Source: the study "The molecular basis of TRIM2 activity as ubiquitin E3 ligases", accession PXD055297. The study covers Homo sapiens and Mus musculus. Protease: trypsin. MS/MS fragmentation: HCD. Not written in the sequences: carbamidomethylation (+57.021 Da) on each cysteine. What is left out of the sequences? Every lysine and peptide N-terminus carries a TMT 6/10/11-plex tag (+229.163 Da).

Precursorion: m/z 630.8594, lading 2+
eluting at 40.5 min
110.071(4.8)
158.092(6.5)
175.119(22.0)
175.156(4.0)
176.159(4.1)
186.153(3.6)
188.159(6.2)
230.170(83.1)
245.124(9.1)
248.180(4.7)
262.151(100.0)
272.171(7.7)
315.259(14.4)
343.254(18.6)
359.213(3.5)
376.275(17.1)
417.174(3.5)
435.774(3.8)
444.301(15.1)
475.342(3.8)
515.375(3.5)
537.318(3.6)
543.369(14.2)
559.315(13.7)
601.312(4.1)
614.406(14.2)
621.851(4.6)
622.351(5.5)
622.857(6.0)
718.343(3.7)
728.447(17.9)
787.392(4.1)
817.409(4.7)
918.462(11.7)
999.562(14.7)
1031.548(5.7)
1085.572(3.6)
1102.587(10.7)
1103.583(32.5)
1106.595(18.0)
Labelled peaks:
175.119	y_1 +R
262.151	y_2 +S
718.343	y_7
817.409	y_8 +V
918.462	y_9 +T
343.254	b_1 +L
444.301	b_2 +T
543.369	b_3 +V
614.406	b_4 +A
728.447	b_5 +N
999.562	b_8 +VGD
158.092	y_1-NH3
245.124	y_2-NH3
417.174	y_4-NH3
315.259	a_1
515.375	a_3
621.851	precursor-H2O++
230.170	cleaved tag
622.351	precursor-H2O++ iso1
622.857	precursor-H2O++ iso2
Peptide: LTVANVGDSR (confident, 99%)
Modified residues: only the fixed ones
Formula: C50[13C]4H94N15[15N]O18
Calculated monoisotopic mass: 1259.7037 Da
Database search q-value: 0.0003
Measured neutral mass: 1259.704 Da
Termini: one end was not made by the enzyme